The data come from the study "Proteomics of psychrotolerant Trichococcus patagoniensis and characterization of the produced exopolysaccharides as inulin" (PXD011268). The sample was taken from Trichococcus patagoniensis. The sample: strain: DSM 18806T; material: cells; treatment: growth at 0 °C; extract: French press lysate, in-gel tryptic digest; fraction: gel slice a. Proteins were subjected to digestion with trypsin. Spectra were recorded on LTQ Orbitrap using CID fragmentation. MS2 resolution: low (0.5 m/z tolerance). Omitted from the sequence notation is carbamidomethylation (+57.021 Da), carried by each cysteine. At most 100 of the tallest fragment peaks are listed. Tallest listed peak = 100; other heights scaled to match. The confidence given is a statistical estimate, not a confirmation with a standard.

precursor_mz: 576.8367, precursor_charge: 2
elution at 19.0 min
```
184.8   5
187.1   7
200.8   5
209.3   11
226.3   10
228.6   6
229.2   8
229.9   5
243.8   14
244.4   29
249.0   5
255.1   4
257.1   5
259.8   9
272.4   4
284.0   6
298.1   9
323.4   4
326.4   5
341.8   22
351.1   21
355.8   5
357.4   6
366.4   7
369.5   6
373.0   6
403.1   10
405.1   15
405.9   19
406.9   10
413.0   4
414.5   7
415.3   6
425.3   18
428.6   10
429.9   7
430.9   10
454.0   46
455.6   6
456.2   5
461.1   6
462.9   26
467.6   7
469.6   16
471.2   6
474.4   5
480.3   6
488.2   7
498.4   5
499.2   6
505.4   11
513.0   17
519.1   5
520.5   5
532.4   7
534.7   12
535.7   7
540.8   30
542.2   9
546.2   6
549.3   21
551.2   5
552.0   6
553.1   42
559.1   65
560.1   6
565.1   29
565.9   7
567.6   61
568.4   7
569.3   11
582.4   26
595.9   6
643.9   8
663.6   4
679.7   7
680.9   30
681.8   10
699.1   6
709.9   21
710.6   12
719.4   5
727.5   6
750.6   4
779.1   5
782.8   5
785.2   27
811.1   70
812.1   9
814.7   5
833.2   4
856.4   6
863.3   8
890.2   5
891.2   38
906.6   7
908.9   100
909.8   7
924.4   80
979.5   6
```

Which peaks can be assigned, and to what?
y2 243.8 | y4 454.0 | y6 709.9 | y7 811.1 | y7²⁺ 405.9 | y8 924.4 | y8²⁺ 462.9 | b3 341.8 | b6 699.1 | y5-NH3 565.1 | b5-H2O 553.1 | b7-NH3 779.1 | b8-H2O 891.2 | a2 200.8 | prec-H2O²⁺ 567.6 | y5-NH3 13C 565.9 | y7 13C 812.1

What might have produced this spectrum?
EVITQQPIPK
P(correct): 99%
Runners-up: none

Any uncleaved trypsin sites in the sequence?
None were missed.

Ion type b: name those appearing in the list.
b3 and b6.

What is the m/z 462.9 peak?
The peak at m/z 462.9 is y8²⁺: the last 8 residues (ITQQPIPK), charge 2+.